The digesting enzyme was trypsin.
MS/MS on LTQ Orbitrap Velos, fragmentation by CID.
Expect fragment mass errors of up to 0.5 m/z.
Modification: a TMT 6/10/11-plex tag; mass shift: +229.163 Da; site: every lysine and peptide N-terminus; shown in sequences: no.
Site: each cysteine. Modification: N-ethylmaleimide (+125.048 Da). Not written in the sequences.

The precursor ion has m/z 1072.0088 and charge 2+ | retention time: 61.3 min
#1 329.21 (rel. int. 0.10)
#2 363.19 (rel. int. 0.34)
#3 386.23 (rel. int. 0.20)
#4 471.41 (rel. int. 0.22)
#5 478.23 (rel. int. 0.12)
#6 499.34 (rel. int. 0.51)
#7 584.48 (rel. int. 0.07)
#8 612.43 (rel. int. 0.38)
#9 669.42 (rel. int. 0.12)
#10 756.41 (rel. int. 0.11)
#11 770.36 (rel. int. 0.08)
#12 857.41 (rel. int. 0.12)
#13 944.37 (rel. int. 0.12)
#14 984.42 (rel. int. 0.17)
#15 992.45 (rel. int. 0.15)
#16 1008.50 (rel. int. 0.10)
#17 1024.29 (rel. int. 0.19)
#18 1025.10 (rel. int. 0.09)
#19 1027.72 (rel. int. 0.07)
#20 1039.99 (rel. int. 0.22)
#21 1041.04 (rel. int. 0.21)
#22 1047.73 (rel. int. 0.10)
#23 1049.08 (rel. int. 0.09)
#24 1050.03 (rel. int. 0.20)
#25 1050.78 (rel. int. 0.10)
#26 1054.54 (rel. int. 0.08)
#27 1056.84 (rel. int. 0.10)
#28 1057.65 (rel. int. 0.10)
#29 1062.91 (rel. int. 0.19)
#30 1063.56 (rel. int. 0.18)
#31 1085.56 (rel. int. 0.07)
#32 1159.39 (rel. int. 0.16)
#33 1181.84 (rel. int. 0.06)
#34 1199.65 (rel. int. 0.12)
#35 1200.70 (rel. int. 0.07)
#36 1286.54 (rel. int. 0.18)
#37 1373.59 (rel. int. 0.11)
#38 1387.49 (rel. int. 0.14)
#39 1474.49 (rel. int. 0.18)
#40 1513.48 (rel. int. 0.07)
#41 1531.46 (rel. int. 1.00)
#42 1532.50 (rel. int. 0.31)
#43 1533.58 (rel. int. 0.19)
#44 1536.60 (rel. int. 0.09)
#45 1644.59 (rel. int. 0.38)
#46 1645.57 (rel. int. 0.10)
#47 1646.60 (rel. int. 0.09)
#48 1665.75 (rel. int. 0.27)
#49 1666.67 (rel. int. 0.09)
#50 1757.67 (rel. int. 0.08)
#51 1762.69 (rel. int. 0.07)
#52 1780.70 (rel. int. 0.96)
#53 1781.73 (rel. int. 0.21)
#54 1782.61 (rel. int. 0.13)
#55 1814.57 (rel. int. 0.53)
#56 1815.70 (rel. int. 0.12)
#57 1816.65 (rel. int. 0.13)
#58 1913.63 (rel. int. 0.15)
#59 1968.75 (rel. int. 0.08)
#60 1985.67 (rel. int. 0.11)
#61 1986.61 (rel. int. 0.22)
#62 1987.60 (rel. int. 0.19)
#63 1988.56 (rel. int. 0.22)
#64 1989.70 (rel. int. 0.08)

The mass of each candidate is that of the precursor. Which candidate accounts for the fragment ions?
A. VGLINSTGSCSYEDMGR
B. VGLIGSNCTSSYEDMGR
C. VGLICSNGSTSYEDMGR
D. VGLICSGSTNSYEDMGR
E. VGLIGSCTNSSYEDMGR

The answer is VGLIGSCTNSSYEDMGR, option E.

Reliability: very high, 99%
Interpreted peaks: 329.21 b1; 363.19 y3; 386.23 b2; 471.41 a3; 478.23 y4; 499.34 b3; 584.48 a4; 612.43 b4; 669.42 b5; 756.41 b6; 770.36 y6; 857.41 y7; 944.37 y8; 984.42 b7; 1062.91 precursor-H2O^2; 1085.56 b8; 1159.39 y10; 1199.65 b9; 1200.70 b9 M+1; 1286.54 b10; 1373.59 b11; 1387.49 y11; 1474.49 y12; 1513.48 y13-H2O; 1531.46 y13; 1532.50 y13 M+1; 1536.60 b12; 1644.59 y14; 1645.57 y14 M+1; 1665.75 b13; 1666.67 b13 M+1; 1757.67 y15; 1762.69 b14-H2O; 1780.70 b14; 1781.73 b14 M+1; 1814.57 y16; 1815.70 y16 M+1; 1968.75 b16